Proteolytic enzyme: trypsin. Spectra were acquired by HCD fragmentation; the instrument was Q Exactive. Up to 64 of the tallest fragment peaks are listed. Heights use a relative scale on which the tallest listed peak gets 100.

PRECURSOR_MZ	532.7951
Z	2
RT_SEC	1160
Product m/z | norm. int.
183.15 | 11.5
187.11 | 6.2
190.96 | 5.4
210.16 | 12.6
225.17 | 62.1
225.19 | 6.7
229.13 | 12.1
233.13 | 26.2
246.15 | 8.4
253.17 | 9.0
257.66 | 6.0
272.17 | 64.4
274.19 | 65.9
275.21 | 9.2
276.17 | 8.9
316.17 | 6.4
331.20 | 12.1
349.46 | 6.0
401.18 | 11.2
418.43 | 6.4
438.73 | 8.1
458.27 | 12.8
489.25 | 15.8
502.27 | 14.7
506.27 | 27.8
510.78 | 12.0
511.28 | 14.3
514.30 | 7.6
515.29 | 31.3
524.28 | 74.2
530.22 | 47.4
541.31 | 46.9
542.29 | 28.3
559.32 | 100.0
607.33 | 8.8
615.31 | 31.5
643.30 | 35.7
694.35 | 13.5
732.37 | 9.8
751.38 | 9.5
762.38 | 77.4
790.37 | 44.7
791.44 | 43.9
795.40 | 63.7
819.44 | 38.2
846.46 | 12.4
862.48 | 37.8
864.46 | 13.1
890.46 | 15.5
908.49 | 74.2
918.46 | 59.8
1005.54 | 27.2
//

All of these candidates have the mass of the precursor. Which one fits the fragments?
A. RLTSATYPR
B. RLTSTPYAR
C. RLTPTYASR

Choice B (RLTSTPYAR). The matched b and y ions number 7 for A, 10 for B and 4 for C.

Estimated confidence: 99%
Annotated peaks: 559.32 b5, 524.28 precursor-NH3(2+), 908.49 y8, 795.40 y7, 541.31 b5-H2O, 791.44 a7, 819.44 b7, 862.48 a8, 542.29 b5-NH3, 506.27 y4, 489.25 y4-NH3, 890.46 b8, 694.35 y6, 458.27 b4, 229.13 y2-NH3, 253.17 b2-NH3, 607.33 y5, 246.15 y2